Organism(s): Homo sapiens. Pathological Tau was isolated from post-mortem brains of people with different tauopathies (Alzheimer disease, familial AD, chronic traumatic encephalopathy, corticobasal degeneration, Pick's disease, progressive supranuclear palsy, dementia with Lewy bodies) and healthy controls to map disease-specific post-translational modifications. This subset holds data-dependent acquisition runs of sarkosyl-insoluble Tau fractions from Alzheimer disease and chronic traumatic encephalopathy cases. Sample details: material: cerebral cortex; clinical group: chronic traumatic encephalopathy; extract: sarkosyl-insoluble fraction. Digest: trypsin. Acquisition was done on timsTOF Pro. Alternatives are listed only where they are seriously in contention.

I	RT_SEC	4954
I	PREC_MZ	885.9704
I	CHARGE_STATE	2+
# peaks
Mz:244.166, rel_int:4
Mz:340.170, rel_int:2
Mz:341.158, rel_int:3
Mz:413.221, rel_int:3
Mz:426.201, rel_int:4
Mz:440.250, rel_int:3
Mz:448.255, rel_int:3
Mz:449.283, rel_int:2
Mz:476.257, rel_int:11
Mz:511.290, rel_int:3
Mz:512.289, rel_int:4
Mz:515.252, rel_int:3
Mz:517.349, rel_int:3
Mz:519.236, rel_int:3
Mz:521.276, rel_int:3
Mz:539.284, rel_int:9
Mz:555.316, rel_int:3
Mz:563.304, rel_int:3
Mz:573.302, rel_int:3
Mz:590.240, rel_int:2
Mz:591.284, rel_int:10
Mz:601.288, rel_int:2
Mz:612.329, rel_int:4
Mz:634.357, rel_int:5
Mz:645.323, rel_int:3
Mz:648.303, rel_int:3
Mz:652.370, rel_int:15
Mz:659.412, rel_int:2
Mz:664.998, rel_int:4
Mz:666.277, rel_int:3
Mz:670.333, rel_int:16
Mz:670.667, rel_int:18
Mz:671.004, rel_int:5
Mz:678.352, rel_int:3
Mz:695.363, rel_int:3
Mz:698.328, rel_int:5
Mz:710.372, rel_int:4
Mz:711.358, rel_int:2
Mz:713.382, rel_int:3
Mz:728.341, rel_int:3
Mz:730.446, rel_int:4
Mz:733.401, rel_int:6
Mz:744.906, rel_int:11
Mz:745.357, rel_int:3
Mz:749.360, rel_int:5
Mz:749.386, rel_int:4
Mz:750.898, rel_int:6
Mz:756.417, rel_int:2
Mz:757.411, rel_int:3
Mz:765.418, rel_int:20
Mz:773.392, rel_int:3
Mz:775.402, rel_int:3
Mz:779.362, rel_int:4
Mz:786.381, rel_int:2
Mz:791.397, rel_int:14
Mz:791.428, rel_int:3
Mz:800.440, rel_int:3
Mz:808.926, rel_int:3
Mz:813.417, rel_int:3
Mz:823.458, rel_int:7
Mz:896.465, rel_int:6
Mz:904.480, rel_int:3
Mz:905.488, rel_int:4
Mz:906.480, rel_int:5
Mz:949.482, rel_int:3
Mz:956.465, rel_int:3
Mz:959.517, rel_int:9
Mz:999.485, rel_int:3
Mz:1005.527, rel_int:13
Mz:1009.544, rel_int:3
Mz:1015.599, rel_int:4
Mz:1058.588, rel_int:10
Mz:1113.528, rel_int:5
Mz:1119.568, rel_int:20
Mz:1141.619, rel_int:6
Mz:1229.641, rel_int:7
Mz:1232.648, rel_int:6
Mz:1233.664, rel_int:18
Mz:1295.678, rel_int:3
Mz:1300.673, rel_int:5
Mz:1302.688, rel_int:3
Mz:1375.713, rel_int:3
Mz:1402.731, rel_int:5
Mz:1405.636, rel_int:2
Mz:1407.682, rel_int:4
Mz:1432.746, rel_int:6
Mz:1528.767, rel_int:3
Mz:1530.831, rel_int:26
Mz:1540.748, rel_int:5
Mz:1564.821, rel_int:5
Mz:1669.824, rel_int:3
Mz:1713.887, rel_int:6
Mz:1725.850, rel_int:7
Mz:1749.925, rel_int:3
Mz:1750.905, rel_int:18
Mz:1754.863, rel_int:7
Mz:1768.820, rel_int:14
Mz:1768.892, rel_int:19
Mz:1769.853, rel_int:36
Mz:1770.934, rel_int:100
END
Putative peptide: GPSPSLLNTISLDTMPK (0.99)
Molecular formula: C77H131N19O26S; Monoisotopic mass: 1769.9233 Da; Precursor mass error: +1.6 ppm; Intensity explained: 38%; Backbone bonds with an ion: 13 of 16; Order not shown by the fragments: S11-L12, T14-M15, P16-K17
Ion assignments: 244.166 = y2; 476.257 = y4; 591.284 = y5; 791.397 = y7; 904.480 = y8; 1005.527 = y9; 1119.568 = y10; 1232.648 = y11; 1432.746 = y13; 765.418 = y14++; 808.926 = y15++; 1713.887 = y16; 426.201 = b5; 539.284 = b6; 652.370 = b7; 1295.678 = b13; 773.392 = y7-H2O; 756.417 = y14-H2O++; 521.276 = b6-H2O; 634.357 = b7-H2O; 749.386 = b8-NH3; 511.290 = a6; 1770.934 = p